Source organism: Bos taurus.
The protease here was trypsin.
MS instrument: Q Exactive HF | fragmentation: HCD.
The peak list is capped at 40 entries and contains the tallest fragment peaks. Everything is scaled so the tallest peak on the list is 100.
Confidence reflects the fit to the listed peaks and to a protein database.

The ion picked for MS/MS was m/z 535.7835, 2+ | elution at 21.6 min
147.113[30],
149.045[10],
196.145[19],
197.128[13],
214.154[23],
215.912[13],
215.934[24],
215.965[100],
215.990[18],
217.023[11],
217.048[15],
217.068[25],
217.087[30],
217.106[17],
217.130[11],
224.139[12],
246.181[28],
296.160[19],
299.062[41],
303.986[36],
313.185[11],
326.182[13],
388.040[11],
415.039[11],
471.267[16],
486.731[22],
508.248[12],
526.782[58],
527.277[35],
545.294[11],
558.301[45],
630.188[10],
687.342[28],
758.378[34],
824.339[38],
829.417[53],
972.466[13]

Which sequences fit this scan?
QLAAESGAPAR
Est. probability: 0.99
Runners-up: none close

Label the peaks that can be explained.
471.267 -> y5 | 558.301 -> y6 | 687.342 -> y7 | 758.378 -> y8 | 829.417 -> y9 | 313.185 -> b3 | 326.182 -> y3-NH3 | 224.139 -> b2-H2O | 296.160 -> b3-NH3 | 214.154 -> a2 | 526.782 -> p-H2O(2+)

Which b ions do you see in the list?
b3.

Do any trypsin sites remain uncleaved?
None.

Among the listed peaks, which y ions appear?
y5, y6, y7, y8 and y9.